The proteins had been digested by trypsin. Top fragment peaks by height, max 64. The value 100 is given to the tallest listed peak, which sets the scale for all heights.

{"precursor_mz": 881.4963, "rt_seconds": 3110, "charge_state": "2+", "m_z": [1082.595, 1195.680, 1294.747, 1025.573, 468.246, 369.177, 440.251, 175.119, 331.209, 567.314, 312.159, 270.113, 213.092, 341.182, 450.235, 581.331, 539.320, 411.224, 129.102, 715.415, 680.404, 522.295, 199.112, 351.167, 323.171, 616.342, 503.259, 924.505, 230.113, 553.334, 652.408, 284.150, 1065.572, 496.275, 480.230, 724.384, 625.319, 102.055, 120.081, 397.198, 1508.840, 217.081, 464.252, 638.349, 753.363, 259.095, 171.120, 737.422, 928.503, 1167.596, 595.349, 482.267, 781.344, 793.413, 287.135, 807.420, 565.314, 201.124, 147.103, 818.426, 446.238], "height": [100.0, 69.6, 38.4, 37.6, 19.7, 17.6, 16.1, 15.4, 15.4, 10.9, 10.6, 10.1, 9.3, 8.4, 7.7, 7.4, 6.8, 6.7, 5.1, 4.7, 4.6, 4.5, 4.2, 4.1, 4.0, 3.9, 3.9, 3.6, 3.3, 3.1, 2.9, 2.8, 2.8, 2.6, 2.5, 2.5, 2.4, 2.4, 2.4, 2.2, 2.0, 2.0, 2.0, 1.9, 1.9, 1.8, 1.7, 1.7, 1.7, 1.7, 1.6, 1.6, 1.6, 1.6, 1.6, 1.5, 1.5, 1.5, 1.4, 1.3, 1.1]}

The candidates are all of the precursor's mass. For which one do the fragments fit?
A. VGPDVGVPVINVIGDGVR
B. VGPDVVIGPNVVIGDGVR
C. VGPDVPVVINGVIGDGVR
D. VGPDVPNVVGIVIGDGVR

B

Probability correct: 0.99
Fragment matches: y1 at 175.12, y3 at 331.21, y4 at 446.24, y5 at 503.26, y6 at 616.34, y7 at 715.42, y10 at 1025.57, y11 at 1082.60, y12 at 1195.68, y13 at 1294.75, y15 at 1508.84, b4 at 369.18, b5 at 468.25, b6 at 567.31, b7 at 680.40, b8 at 737.42, y11-NH3 at 1065.57, b4-H2O at 351.17, b5-H2O at 450.24, a2 at 129.10, a4 at 341.18, a5 at 440.25, a6 at 539.32, a7 at 652.41, PDVV internal at 411.22, PDVVIG internal at 581.33